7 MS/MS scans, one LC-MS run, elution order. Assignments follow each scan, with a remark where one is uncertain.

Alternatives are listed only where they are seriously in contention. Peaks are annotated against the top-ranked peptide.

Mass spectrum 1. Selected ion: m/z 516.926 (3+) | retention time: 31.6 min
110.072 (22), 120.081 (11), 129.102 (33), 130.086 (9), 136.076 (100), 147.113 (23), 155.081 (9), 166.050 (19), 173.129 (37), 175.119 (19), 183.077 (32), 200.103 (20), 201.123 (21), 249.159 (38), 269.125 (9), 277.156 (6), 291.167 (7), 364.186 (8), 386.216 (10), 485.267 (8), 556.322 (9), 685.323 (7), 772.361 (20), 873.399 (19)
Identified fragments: 110.07 = H immonium, 129.10 = y1-H2O, 130.09 = y1-NH3, 136.08 = Y immonium, 147.11 = y1, 173.13 = int(SI-CO), 183.08 = b2-NH3, 200.10 = b2, 201.12 = int(SI), 249.16 = int(IY-CO), 269.13 = b3-H2O, 277.16 = int(IY), 291.17 = y3, 364.19 = int(SIY), 685.32 = y7, 772.36 = y8, 873.40 = y9
Best hit: AQSIYITSAEGHSGK, 90%

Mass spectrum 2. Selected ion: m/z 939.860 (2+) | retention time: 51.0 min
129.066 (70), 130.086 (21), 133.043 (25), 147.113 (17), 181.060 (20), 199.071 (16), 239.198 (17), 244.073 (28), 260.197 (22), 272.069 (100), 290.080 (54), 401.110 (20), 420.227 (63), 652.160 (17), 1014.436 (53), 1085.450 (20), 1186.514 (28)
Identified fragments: 129.07 = int(AG), 130.09 = y1-NH3, 133.04 = C(cam) immonium, 147.11 = y1, 260.20 = y2, 272.07 = b2-H2O, 290.08 = b2, 401.11 = b3-H2O, 420.23 = y3, 1014.44 = y8, 1186.51 = y10
Best hit: EC[Carbamidomethyl]ENC[Carbamidomethyl]TAGMENYC[Carbamidomethyl]LK, 90%

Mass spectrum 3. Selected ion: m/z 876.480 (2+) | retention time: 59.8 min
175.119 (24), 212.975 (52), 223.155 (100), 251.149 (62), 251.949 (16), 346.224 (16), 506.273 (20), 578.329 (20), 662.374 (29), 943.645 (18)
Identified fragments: 175.12 = y1, 223.16 = a2, 251.15 = b2, 346.22 = b3-H2O, 506.27 = y4, 578.33 = b5, 662.37 = y5
Best hit: HILVDGQLVDRPSFR, 90%

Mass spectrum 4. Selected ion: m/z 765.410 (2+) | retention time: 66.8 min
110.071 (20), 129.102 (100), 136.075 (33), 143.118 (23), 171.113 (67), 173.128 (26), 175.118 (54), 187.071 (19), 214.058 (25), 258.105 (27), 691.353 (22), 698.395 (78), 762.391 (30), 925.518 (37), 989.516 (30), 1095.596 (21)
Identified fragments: 143.12 = a2, 171.11 = b2, 175.12 = y1, 258.11 = int(GEA), 691.35 = y6, 698.40 = y7-CH4SO, 762.39 = y7, 925.52 = y9-CH4SO, 989.52 = y9
Best hit: LGEAGINIAGM[Oxidation]QIAR, 90%

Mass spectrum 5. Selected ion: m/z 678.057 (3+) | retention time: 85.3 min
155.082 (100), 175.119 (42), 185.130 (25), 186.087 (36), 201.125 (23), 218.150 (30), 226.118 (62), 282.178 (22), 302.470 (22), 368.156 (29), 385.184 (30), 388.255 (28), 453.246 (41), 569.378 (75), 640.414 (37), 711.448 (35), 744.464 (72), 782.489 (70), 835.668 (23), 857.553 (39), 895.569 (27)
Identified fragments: 175.12 = y1, 226.12 = int(PGA), 569.38 = y5, 640.41 = y6, 711.45 = y7, 782.49 = y8, 895.57 = y9
Best hit: ELKNGAAEPGAVLAAAPALLR, 90%

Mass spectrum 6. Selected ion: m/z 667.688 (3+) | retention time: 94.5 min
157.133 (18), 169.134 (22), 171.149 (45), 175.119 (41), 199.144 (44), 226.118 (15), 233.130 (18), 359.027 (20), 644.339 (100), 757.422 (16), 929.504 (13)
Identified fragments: 171.15 = a2, 175.12 = y1, 199.14 = b2, 226.12 = int(PQ), 644.34 = y6, 757.42 = y7, 929.50 = y9
Best hit: VVMFEAGPQLTAIPGESVR, 90%

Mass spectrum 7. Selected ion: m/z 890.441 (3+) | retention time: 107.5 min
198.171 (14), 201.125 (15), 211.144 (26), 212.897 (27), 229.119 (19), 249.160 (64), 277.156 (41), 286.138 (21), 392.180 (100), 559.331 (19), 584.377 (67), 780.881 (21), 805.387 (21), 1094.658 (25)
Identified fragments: 201.13 = int(SL), 229.12 = int(DI), 249.16 = a2, 277.16 = b2, 392.18 = b3, 559.33 = y4, 780.88 = y13++, 805.39 = y6
Best hit: LYDIVAYGVDPETSLIDMDEVRR, 45%; or LYDIVAYGVDPETSIIDMDEVRR, 15%
These differ only by I and L, which have the same mass.

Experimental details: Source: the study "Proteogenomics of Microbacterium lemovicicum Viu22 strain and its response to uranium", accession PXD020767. Organism(s): Microbacterium sp. LEw-1055. Sample conditions: strain: Viu22. Digestion protease: trypsin. Recorded on Q Exactive HF.